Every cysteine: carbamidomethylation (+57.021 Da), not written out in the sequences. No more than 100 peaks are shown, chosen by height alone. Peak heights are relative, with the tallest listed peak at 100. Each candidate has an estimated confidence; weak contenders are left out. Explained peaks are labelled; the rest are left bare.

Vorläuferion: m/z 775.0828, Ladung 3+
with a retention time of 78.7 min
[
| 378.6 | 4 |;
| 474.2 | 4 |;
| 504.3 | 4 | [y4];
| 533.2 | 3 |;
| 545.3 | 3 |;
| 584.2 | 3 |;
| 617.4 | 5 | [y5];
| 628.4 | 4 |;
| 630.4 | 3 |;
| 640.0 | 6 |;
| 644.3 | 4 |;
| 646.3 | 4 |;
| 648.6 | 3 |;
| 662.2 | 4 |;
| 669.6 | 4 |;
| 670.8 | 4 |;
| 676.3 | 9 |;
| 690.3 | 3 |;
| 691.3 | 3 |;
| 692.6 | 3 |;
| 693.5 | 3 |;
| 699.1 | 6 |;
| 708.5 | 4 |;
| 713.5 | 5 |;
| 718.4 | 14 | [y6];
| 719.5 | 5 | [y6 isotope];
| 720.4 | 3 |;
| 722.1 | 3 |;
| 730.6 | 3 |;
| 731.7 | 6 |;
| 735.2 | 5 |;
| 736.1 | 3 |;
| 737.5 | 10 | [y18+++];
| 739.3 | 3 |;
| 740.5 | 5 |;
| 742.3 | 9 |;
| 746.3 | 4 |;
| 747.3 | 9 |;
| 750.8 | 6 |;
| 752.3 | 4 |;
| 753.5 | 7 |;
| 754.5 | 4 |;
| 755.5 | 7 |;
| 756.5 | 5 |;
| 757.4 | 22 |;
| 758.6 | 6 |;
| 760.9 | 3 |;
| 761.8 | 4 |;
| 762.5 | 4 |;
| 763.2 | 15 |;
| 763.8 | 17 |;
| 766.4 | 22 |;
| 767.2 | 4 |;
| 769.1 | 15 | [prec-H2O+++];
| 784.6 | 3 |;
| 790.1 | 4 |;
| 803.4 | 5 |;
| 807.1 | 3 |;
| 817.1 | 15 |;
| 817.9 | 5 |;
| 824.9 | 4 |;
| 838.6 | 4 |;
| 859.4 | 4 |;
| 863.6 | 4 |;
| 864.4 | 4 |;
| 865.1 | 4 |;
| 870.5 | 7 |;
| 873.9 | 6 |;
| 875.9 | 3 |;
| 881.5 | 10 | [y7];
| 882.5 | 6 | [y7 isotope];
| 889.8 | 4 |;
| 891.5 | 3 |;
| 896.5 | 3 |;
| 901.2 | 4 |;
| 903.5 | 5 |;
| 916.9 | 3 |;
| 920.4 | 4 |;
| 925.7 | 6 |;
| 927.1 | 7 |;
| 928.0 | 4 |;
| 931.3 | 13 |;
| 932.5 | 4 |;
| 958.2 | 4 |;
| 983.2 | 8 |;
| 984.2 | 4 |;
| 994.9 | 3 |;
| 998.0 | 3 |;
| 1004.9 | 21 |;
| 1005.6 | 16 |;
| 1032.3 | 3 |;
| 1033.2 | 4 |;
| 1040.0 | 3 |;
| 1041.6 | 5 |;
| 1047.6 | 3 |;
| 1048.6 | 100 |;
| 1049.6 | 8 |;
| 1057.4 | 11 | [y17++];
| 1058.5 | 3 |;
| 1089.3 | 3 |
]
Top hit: LPFLLKPNEENFYTLVTER
Estimated confidence: 0.99
Theoretical neutral mass: 2322.2260 Da | Precursor error: +0.3 ppm | Cleavages seen: 6 of 18 | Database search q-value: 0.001 | Measured neutral mass: 2322.227 Da

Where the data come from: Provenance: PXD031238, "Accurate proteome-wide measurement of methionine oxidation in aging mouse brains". The biological material was derived from Mus musculus. Conditions of this sample: strain: C57BL/6; material: brain cortex. For digestion, trypsin was used. Tandem mass spectra were obtained on Orbitrap Fusion Lumos by means of CID fragmentation. Fragment masses are of low resolution, good to about 0.5 m/z.